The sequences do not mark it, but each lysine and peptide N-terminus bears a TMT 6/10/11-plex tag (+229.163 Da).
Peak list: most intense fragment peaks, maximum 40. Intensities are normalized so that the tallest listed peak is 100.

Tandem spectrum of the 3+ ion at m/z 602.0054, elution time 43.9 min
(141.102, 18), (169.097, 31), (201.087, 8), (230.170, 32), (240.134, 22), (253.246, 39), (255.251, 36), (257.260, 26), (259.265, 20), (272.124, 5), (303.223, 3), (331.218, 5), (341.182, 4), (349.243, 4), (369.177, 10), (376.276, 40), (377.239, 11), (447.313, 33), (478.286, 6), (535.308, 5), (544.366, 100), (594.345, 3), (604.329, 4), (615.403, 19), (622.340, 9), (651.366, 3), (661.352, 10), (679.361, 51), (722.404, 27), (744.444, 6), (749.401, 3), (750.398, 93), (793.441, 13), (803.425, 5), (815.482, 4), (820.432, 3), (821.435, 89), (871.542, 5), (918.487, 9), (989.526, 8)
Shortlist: {"FTGSGAAPAAEAPAK": "confident"}
Molecular formula: C75[13C]8H132N18[15N]2O24 | Monoisotopic mass: 1802.9932 Da | Precursor error: +0.6 ppm | Intensity explained: 82% | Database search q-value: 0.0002 | Source protein: Translation elongation factor EF1B beta/delta subunit guanine nucleotide exchange domain-containing protein (KIW84_020638, A0A9D4Y628) | Position in protein: 78-92 | Protein's organism: Pisum sativum | Measured neutral mass: 1802.994 Da | Residues whose order the peaks leave open: none
Peak annotations:
y3	544.366
b6	750.398
b7	821.435
b5	679.361
y1	376.276
y2	447.313
cleaved tag	230.170
int. AP	169.097
a6	722.404
int. AAP	240.134
y4	615.403
int. AP-CO	141.102
a7	793.441
b1	377.239
b5-H2O	661.352
int. PAAE	369.177
b8	918.487
b4	622.340
int. AE	201.087
b9	989.526
b2	478.286
y5	744.444
b3	535.308
int. AAE	272.124
b7-H2O	803.425
b4-H2O	604.329
y6	815.482
a1	349.243
a4	594.345
a5	651.366

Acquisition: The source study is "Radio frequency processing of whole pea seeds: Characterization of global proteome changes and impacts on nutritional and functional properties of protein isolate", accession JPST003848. Source organism: Lathyrus oleraceus subsp. oleraceus. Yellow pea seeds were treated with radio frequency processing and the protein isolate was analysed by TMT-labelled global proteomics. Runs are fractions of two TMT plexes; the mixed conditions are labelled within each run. Sample details: material: seed protein isolate. Peptides were produced with trypsin as the protease. Source instrument: Q Exactive.